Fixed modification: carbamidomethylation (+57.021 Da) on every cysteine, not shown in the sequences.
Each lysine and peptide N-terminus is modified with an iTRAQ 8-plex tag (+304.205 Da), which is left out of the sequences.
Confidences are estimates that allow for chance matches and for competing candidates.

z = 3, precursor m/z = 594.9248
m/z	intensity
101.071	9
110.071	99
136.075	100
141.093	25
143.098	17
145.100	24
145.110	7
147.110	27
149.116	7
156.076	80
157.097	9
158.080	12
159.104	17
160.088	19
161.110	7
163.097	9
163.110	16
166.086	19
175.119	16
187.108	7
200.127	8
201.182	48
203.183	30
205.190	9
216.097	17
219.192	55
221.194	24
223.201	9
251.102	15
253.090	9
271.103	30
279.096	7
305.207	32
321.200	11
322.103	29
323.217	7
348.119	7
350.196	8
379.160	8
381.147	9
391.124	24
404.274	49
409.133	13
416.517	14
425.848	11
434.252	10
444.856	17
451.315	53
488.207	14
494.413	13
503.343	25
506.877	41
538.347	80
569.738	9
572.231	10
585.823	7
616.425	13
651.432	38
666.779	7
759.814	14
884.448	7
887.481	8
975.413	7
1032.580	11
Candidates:
* ECEHDYHGADVF, probability 55%
* anything else, probability 45%
Marked peaks: y(1) = 166.086 | b(1) = 434.252 | b(5) = 975.413 | b(5)^2 = 488.207 | b(6)^2 = 569.738 | b(8)^2 = 666.779 | b(10)^2 = 759.814 | int(HGAD) = 381.147 | imm H = 110.071 | imm Y = 136.075

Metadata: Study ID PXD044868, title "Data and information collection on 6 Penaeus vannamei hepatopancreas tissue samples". The sample under study is from Penaeus vannamei. Experimental condition: material: hepatopancreas; treatment: white spot syndrome virus infection; time: 12 h post infection. Digestion protease: trypsin. The mass spectrometer was Q Exactive HF.